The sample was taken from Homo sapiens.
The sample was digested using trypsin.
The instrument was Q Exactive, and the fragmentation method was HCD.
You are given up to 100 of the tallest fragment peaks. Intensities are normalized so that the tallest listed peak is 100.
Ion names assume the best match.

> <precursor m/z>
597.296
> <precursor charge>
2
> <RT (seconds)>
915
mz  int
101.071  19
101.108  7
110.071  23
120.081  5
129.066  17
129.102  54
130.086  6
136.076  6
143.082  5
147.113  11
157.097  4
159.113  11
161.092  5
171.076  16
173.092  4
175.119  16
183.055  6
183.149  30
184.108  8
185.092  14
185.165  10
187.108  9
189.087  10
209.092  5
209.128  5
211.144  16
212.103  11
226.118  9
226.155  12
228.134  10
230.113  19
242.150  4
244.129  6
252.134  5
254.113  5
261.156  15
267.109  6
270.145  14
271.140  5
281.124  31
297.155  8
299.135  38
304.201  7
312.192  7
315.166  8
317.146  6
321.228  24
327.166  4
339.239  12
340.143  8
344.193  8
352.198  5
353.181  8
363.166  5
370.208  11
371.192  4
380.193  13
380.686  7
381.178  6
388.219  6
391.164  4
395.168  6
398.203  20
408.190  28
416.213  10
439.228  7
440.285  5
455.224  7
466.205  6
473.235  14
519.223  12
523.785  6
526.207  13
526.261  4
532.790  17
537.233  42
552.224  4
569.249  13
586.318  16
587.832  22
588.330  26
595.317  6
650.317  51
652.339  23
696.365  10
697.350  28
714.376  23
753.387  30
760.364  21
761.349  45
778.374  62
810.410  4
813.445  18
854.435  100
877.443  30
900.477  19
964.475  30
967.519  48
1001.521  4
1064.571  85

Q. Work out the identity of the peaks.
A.
m/z 147.113: y1 +K
m/z 261.156: y2 +N
m/z 408.190: y3 +M(+15.99)
m/z 537.233: y4 +E
m/z 650.317: y5 +I
m/z 778.374: y6 +Q
m/z 877.443: y7 +V
m/z 439.228: y7++
m/z 964.475: y8 +S
m/z 129.066: b2 +GA
m/z 230.113: b3 +T
m/z 317.146: b4 +S
m/z 416.213: b5 +V
m/z 129.102: y1-H2O
m/z 130.086: y1-NH3
m/z 244.129: y2-NH3
m/z 344.193: y3-CH4SO
m/z 391.164: y3-NH3
m/z 473.235: y4-CH4SO
m/z 519.223: y4-H2O
m/z 586.318: y5-CH4SO
m/z 714.376: y6-CH4SO
m/z 760.364: y6-H2O
m/z 761.349: y6-NH3
m/z 380.686: y6-H2O++
m/z 381.178: y6-NH3++
m/z 813.445: y7-CH4SO
m/z 900.477: y8-CH4SO
m/z 1001.521: y9-CH4SO
m/z 212.103: b3-H2O
m/z 299.135: b4-H2O
m/z 398.203: b5-H2O
m/z 526.261: b6-H2O
m/z 101.071: a2
m/z 388.219: a5
m/z 297.155: int(SVQ-H2O)
m/z 315.166: int(SVQ)
m/z 353.181: int(QIE-H2O)
m/z 371.192: int(QIE)
m/z 101.108: K immonium

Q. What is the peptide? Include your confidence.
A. GATSVQIEM(+15.99)NK
Confidence in the match: 0.99

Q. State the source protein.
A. Myosin-6 (MYH6, P13533), residues 1157 to 1167; it is shared, with other genes numbering 1.

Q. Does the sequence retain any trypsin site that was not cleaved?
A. No missed sites.

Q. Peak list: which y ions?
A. y1, y2, y3, y4, y5, y6, y7 and y8.

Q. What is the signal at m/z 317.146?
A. Ion b4 is the peak at m/z 317.146: the first 4 residues (GATS), charge 1+.